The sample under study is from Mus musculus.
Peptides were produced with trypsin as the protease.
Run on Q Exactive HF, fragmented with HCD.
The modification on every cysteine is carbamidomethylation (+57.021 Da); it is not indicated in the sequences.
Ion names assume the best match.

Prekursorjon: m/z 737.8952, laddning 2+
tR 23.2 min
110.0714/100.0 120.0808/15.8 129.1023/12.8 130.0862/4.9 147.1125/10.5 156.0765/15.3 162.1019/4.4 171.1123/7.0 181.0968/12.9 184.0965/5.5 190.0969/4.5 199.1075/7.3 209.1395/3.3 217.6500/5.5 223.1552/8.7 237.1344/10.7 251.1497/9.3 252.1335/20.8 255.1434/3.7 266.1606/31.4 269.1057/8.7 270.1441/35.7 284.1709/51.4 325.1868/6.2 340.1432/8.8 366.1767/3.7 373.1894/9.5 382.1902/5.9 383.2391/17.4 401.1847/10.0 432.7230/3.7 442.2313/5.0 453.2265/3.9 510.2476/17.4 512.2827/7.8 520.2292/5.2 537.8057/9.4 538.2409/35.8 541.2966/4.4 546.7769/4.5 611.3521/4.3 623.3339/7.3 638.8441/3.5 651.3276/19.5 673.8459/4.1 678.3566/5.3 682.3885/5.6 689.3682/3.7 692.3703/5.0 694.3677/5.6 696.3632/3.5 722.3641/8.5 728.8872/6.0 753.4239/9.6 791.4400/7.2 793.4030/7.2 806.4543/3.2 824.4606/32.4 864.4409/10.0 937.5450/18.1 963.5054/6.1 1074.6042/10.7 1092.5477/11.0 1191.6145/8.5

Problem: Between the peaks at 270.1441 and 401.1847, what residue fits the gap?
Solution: The distance between the peaks is 131.0406, which fits the residue mass of methionine (M), 131.0405.

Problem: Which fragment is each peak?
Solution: 147.1125 is y1 | 284.1709 is y2 | 383.2391 is y3 | 512.2827 is y4 | 611.3521 is y5 | 682.3885 is y6 | 753.4239 is y7 | 824.4606 is y8 | 937.5450 is y9 | 1074.6042 is y10 | 537.8057 is y10(2+) | 638.8441 is y12(2+) | 689.3682 is y13(2+) | 199.1075 is b2 | 270.1441 is b3 | 401.1847 is b4 | 538.2409 is b5 | 651.3276 is b6 | 722.3641 is b7 | 793.4030 is b8 | 864.4409 is b9 | 432.7230 is b9(2+) | 963.5054 is b10 | 1092.5477 is b11 | 546.7769 is b11(2+) | 1191.6145 is b12 | 129.1023 is y1-H2O | 130.0862 is y1-NH3 | 266.1606 is y2-H2O | 806.4543 is y8-H2O | 181.0968 is b2-H2O | 252.1335 is b3-H2O | 520.2292 is b5-H2O | 171.1123 is a2 | 373.1894 is a4 | 510.2476 is a5 | 623.3339 is a6 | 694.3677 is a7 | 728.8872 is prec-H2O(2+) | 209.1395 is VH-CO internal | 223.1552 is HI-CO internal | 237.1344 is VH internal | 251.1497 is HI internal | 269.1057 is MH internal | 340.1432 is AMH internal | 366.1767 is EVH internal | 382.1902 is MHI internal | 453.2265 is AMHI internal | 110.0714 is immonium H

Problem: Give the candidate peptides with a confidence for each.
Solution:
- PTAMHIAAAVEVHK - very high

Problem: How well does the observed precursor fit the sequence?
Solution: The calculated value is m/z 737.8954, and the resulting error is -0.3 ppm.